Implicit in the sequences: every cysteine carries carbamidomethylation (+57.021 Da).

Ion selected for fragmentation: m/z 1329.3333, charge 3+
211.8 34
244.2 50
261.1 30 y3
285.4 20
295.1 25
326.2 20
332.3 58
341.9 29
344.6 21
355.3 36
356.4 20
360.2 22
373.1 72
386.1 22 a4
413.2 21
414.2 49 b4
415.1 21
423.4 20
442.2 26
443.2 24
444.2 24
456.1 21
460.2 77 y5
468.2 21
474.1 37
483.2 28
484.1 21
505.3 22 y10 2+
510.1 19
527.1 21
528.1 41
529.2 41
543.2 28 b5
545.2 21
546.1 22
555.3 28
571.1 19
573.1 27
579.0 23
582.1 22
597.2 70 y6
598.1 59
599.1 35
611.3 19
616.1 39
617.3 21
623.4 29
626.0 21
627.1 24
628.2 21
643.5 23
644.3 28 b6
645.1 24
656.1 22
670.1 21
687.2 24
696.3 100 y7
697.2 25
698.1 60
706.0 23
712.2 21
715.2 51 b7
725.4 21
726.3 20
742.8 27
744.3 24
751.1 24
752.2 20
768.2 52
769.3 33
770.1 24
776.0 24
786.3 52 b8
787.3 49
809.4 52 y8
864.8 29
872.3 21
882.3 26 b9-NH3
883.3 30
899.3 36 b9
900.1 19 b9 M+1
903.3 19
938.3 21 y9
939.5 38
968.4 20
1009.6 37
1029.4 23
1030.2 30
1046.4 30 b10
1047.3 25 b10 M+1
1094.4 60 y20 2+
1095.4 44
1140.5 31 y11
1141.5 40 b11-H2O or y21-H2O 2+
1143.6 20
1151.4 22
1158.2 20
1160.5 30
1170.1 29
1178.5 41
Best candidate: AVNEETAALM[+15.9949]LTNPNTLGLFEEQITEMAEIVHQAGGK
Match probability: 0.75
Runners-up: AVNEETAALMLTNPNTLGLFEEQITEM[+15.9949]AEIVHQAGGK 0.15
From protein: Probable glycine dehydrogenase (decarboxylating) subunit 2 (gcvPB, P54377)
Species: Bacillus subtilis
Neutral mass: 3984.978 Da

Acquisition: Material from Bacillus subtilis subsp. subtilis NCIB 3610 = ATCC 6051 = DSM 10 was analysed. Conditions of this sample: strain: NCIB 3610; material: pellicle biofilm cells; time: 28 h. Digestion protease: trypsin. Fragmented using HCD. The fragment scans are low resolution (about ±0.5 m/z).